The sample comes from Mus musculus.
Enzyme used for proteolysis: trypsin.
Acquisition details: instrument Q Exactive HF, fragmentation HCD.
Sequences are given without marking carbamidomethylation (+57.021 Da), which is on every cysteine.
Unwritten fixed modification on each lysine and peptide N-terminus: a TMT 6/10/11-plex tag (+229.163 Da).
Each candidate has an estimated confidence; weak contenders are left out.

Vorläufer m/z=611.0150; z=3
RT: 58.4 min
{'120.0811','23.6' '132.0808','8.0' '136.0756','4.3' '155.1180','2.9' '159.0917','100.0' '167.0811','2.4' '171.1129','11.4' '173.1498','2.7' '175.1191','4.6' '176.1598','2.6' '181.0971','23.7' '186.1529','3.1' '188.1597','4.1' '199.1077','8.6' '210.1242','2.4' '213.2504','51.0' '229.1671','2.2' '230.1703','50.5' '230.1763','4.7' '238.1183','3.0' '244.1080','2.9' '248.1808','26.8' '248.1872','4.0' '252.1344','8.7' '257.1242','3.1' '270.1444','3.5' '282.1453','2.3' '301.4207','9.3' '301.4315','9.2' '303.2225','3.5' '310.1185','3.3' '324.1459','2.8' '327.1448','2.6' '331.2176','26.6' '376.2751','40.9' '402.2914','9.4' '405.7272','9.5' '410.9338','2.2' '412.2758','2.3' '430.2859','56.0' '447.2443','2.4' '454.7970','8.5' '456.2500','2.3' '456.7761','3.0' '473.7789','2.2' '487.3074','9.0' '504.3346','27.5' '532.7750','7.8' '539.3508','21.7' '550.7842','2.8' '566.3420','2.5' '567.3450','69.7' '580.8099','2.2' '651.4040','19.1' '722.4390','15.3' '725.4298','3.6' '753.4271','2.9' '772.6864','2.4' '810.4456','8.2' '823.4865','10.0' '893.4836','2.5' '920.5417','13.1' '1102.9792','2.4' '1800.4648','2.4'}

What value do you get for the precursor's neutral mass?
It is 1830.023 Da, since (m/z − 1.00728) × 3 gives that value.

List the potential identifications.
TVHWGTPTAFQK, 0.99

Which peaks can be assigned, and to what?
{"immonium F": 120.0811, "immonium W": 159.0917, "internal-TP-CO": 171.1129, "internal-TP-H2O": 181.0971, "internal-TP": 199.1077, "cleaved tag": 230.1703, "internal-WG": 244.1080, "internal-PTA-H2O": 252.1344, "internal-PTA": 270.1444, "a(1)": 303.2225, "internal-HW": 324.1459, "b(1)": 331.2176, "y(1)": 376.2751, "a(2)": 402.2914, "b(5)^2": 405.7272, "b(2)-H2O": 412.2758, "b(2)": 430.2859, "b(6)-H2O^2": 447.2443, "b(6)^2": 456.2500, "y(2)-NH3": 487.3074, "y(2)": 504.3346, "a(3)": 539.3508, "b(3)": 567.3450, "y(3)": 651.4040, "y(4)": 722.4390, "a(4)": 725.4298, "b(4)": 753.4271, "b(5)": 810.4456, "y(5)": 823.4865, "b(6)-H2O": 893.4836, "y(6)": 920.5417}

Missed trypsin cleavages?
Missed cleavages: none.

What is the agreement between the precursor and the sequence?
Error +2.1 ppm vs. calculated m/z 611.0137.

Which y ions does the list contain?
y1, y2, y3, y4, y5 and y6.